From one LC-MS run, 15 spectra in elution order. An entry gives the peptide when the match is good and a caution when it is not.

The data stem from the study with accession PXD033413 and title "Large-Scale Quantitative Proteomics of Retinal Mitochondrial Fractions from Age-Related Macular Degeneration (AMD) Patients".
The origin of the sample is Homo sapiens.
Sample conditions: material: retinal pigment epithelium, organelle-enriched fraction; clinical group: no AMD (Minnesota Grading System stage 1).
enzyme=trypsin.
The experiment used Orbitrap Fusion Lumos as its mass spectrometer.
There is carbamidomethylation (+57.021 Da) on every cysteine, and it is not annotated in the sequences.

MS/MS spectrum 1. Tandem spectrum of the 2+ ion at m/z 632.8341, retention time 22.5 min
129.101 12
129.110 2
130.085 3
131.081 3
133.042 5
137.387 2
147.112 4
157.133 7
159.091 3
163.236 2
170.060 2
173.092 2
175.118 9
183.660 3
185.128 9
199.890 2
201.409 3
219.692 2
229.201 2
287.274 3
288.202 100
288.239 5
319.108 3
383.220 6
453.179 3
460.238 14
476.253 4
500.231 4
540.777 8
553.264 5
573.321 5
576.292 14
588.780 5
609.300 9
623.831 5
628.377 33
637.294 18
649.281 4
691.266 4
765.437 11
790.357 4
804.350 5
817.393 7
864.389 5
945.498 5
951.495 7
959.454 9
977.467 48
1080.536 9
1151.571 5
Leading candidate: IAEGEHPKDIR
Probability correct: 0.99
Fragment annotation:
y2	288.202
b9	977.467
y5	628.377
b6	637.294
y10^2	576.292
y6	765.437
b2	185.128
y1	175.118
a6	609.300
y9	1080.536
b9-H2O	959.454
y9^2	540.777
y8	951.495
a2	157.133
y6^2	383.220
precursor-H2O^2	623.831
y10	1151.571
b5	500.231
y8^2	476.253

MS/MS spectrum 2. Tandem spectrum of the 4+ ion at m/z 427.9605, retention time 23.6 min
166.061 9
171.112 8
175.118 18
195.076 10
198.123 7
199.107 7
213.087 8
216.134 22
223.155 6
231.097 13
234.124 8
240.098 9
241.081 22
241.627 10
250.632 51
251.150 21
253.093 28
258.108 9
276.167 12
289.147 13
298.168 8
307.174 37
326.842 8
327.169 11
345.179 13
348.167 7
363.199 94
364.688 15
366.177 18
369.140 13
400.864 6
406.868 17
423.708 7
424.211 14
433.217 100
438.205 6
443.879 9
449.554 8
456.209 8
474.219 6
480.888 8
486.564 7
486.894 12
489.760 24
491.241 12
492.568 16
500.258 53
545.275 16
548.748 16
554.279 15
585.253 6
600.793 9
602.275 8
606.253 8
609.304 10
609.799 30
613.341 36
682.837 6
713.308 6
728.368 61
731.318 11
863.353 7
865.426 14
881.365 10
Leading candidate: SKEEQELHDIHSTR
Probability correct: 0.99
Fragment annotation:
y7^2	433.217
y3	363.199
y6	728.368
y4	500.258
y4^2	250.632
y5^2	307.174
y5	613.341
y10-NH3^2	609.799
HD internal	253.093
y8^2	489.760
b2	216.134
LH internal	251.150
LHD internal	366.177
y1	175.118
b9^2	548.748
y9-H2O^2	545.275
y6^2	364.688
y9^2	554.279
y7	865.426
y7-H2O^2	424.211
y7^3	289.147
b3	345.179
y2	276.167
b3-H2O	327.169
b6	731.318
y10-H2O^2	609.304
y4-H2O^2	241.627
EQ internal	258.108
EQ-H2O internal	240.098
b11^3	449.554
y5-H2O^2	298.168
b4-H2O	456.209
y8^3	326.842
b5	602.275
precursor-NH3^4	423.708
b2-NH3	199.107
b2-H2O	198.123
b4	474.219
y11^2	682.837
b6-H2O	713.308
b5-NH3	585.253
LH-CO internal	223.155

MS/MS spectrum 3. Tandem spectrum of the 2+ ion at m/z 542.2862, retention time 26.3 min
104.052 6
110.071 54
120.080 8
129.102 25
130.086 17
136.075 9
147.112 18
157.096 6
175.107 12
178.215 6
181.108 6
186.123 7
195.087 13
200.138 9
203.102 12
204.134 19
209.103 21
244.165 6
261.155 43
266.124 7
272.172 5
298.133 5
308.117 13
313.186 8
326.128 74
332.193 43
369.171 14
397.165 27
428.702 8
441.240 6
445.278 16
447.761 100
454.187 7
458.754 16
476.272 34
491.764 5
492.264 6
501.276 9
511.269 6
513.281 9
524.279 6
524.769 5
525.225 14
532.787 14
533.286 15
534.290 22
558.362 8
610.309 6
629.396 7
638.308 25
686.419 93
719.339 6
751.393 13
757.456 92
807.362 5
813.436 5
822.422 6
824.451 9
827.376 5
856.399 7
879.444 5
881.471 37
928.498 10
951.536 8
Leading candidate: TTGSDFSLKK
Probability correct: 0.90
Fragment annotation:
y8	881.471
y1-H2O	129.102
y1	147.112
y1-NH3	130.086
precursor-H2O^2	533.286
a2	175.107
b2	203.102
y7	824.451
immonium F	120.080
y8^2	441.240
y9^2 M+1	492.264
y9^2	491.764
Probably mixed in: MGHAGAIIAGGK, charge 2, m/z 541.79; its peaks: y2 204.134, y3 261.155, b3 326.128, y4 332.193, b4 397.165, y5 445.278, b5 454.187, b6 525.225, y6 558.362, y7 629.396, b7 638.308, y8 686.419, b8 751.393, y9 757.456, b10 879.444, y11 951.536

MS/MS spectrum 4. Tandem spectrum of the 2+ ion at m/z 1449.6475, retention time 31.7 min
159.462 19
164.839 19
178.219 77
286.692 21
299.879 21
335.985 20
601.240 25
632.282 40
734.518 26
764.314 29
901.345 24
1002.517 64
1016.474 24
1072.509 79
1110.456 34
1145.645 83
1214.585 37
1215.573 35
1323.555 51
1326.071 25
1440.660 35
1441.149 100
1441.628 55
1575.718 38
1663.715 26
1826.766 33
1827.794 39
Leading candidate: YGEGGHYHAHVDSGPVYPETICSHTK
Probability correct: 0.90
Fragment annotation:
precursor-NH3^2	1441.149
y9	1072.509
b12	1323.555
y5	632.282
y14	1575.718
precursor-H2O^2	1440.660
b17	1826.766
b7	764.314
b16	1663.715
b6	601.240
b24^2	1326.071
b8	901.345

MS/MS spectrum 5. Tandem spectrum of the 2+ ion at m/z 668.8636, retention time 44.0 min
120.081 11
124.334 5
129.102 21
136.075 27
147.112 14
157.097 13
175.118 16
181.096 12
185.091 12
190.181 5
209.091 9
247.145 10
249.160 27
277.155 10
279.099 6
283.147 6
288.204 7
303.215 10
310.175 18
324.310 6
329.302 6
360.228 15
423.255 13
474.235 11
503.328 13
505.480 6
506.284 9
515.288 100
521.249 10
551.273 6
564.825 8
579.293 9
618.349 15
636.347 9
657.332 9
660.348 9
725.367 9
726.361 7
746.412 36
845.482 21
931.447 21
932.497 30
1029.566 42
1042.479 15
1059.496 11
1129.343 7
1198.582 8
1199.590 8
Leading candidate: (-17.03)-QPVPSVQDTVRK
Probability correct: 0.99
Fragment annotation:
y9^2	515.288
y9	1029.566
y6	746.412
y1-H2O	129.102
y7	845.482
y5	618.349
y1	147.112
y4	503.328
PS-CO internal	157.097
PS internal	185.091
a2	181.096
b5-H2O	474.235
y2	303.215
b2	209.091
precursor-NH3^2	660.348
y9-H2O^2	506.284
y10^2	564.825

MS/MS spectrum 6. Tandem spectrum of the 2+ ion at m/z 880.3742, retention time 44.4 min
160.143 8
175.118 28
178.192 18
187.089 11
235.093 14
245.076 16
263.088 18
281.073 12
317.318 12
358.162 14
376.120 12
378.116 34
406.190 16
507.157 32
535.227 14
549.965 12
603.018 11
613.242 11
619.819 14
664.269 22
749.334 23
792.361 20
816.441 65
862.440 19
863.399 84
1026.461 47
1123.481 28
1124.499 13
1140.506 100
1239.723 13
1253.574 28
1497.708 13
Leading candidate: MMDEINYAKEEACR
Probability correct: 0.99
Fragment annotation:
y9	1140.506
y7	863.399
y8	1026.461
b3	378.116
b4	507.157
y1	175.118
y9-NH3	1123.481
y10	1253.574
y12^2	749.334
y5	664.269
y6	792.361
b2	263.088
b2-H2O	245.076
y3	406.190
a2	235.093
DEI internal	358.162
y4	535.227

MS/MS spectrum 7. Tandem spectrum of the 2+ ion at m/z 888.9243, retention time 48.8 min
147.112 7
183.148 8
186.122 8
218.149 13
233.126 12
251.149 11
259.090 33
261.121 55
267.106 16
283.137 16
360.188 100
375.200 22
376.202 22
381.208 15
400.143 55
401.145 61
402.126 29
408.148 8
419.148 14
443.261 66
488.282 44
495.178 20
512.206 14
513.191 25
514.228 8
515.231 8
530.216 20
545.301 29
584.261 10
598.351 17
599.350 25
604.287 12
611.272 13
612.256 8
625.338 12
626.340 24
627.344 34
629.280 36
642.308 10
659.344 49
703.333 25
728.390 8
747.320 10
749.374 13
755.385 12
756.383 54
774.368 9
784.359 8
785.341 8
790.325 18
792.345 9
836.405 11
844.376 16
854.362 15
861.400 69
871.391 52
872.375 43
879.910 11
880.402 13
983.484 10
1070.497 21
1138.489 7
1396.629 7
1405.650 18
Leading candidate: EEIPTHSFSPEAAYAK
Probability correct: 0.90
Fragment annotation:
b2	259.090
y13^2	703.333
y10	1070.497
y13	1405.650
y3	381.208
precursor-NH3^2	880.402
y2	218.149
y7	749.374
y11^2	604.287
precursor-H2O^2	879.910
y8	836.405
y9	983.484
b13	1396.629
y1	147.112

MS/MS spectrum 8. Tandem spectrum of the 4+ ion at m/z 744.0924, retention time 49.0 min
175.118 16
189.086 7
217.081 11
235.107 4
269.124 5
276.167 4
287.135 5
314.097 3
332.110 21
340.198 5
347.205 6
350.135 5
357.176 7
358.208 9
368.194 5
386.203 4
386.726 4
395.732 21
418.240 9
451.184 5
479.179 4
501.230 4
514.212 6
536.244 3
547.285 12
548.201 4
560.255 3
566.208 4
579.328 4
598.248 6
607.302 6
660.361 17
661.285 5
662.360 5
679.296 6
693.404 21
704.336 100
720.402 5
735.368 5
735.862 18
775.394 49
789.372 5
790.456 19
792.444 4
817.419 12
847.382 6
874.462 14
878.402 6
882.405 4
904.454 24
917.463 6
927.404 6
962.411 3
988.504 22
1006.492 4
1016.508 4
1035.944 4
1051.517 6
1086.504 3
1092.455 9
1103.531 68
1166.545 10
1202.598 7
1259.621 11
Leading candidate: LENIHLAGQMMHCSACSENPPAGIAHK
Probability correct: 0.60
Also possible: something unlisted, probability 0.40
Fragment annotation:
y7	693.404
y8^2	395.732
y8	790.456
b19^2	1092.455
b3	357.176
b15^2	847.382
b16^2	927.404
y7^2	347.205
b6	720.402
y10-NH3	1016.508
y6-NH3	579.328
Probably mixed in: AGTGVDNVDLEAATR, charge 2, m/z 744.87; its peaks: y1 175.118, y2 276.167, b4 287.135, b5 386.203, y4 418.240, b6 501.230, y5 547.285, y7 775.394, y8 874.462, y9 988.504, y10 1103.531, y11 1202.598, y12 1259.621

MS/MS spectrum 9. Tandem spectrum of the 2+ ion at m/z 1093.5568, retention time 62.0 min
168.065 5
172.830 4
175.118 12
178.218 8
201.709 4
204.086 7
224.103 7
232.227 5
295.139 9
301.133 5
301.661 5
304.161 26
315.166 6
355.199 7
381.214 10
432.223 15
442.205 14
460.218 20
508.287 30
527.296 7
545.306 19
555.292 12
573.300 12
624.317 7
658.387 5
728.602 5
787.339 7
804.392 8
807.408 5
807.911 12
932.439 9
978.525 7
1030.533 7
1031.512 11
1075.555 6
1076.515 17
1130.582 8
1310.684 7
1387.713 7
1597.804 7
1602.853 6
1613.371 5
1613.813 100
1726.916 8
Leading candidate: GPSAFIPEKEVVQANTVDER
Probability correct: 0.90
Fragment annotation:
y14	1613.813
y2	304.161
b5	460.218
a6	545.306
a5	432.223
b5-H2O	442.205
b6	573.300
b6-H2O	555.292
y1	175.118
y9	1031.512
y8	932.439
b4-H2O	295.139
y10	1130.582
y7	804.392
y15	1726.916
y12	1387.713
PEK internal	355.199
b3-H2O	224.103
NTV internal	315.166
y14^2	807.408

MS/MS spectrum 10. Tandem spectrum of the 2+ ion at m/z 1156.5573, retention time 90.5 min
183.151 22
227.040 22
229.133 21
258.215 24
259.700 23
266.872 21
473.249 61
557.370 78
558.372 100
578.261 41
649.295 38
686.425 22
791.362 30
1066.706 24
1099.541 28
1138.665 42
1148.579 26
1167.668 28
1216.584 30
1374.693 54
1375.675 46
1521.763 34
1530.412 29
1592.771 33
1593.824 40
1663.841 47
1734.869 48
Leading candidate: DPDIHAAAFGTCLAASVAAPGSGR
Probability correct: 0.90
Fragment annotation:
y5	473.249
y15	1374.693
y19	1734.869
y18	1663.841
b5	578.261
b6	649.295
y16	1521.763
y17	1592.771
b8	791.362

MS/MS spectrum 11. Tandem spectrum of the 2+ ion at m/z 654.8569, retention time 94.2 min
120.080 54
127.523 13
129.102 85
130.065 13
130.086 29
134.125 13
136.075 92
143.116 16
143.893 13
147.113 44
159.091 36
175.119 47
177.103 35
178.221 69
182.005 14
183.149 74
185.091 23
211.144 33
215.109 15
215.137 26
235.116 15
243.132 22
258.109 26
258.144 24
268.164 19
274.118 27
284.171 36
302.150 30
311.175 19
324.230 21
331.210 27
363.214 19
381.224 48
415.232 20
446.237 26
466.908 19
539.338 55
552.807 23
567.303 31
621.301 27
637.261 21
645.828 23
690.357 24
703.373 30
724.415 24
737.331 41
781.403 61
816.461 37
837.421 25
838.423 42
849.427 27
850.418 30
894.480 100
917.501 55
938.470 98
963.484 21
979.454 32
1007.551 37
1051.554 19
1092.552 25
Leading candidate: FGPLIVDWPHK
Probability correct: 0.99
Fragment annotation:
y7	894.480
y1-H2O	129.102
y6	781.403
immonium F	120.080
y3	381.224
y1	147.113
y2	284.171
immonium W	159.091
a2	177.103
y4	567.303
b3	302.150
y1-NH3	130.086
y9^2	552.807
PLI internal	324.230
b4	415.232
y3-H2O	363.214
GPL internal	268.164

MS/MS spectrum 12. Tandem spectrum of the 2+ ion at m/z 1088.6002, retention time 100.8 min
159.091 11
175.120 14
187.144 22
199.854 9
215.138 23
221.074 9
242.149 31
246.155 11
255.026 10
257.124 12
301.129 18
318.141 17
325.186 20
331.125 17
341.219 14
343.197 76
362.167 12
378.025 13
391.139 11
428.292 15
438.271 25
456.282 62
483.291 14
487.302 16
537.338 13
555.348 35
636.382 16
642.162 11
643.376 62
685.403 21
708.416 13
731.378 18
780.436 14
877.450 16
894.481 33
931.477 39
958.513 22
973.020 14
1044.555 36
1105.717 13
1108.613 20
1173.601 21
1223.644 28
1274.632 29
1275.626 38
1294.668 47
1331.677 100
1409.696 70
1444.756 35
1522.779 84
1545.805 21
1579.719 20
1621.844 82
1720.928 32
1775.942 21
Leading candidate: TLQLVVLDADTINHPAQLSK
Probability correct: 0.99
Fragment annotation:
y14	1522.779
y15	1621.844
b3	343.197
y13	1409.696
b4	456.282
y6	643.376
y12	1294.668
b5	555.348
y8	894.481
y16	1720.928
LQ internal	242.149
y11	1223.644
b4-H2O	438.271
b2	215.138
a2	187.144
b3-H2O	325.186
y10	1108.613
y8-NH3	877.450
QLV internal	341.219
y7	780.436
y18-NH3^2	973.020
b5-H2O	537.338

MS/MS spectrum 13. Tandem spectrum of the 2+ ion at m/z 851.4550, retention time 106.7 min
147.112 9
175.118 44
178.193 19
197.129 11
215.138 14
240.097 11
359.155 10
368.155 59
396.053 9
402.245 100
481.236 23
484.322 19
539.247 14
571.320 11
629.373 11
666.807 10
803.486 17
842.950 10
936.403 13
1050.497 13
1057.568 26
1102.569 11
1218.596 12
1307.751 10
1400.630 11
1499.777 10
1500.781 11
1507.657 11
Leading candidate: (-17.03)-QQQLFGVDYRPVLR
Probability correct: 0.90
Fragment annotation:
b3	368.155
y1	175.118
y9-NH3	1057.568
b4	481.236
y4	484.322
y6	803.486
b10	1218.596
b2	240.097
PV internal	197.129
precursor-NH3^2	842.950

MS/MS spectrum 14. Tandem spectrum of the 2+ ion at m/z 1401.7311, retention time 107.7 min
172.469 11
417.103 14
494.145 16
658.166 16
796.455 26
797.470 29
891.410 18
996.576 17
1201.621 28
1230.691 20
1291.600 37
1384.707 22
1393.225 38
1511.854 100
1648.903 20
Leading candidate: ESALPCQASPLHPALAYSLPQSPIVR
Probability correct: 0.60
Also possible: something unlisted, probability 0.40
Fragment annotation:
y14	1511.854
precursor-NH3^2	1393.225
b12	1291.600
y22^2	1201.621
y7	796.455
y11	1230.691
y15	1648.903
y9	996.576

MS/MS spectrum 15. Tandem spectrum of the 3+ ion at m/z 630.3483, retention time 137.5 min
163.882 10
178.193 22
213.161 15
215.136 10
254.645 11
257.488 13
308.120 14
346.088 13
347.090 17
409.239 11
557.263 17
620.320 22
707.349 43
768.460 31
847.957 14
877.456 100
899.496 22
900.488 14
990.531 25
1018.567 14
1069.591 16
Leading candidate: KILDIANMLGLSNTVMR
Probability correct: 0.90
Fragment annotation:
y8	877.456
y6	707.349
b7	768.460
y9	990.531
y5	620.320
b8	899.496
b10	1069.591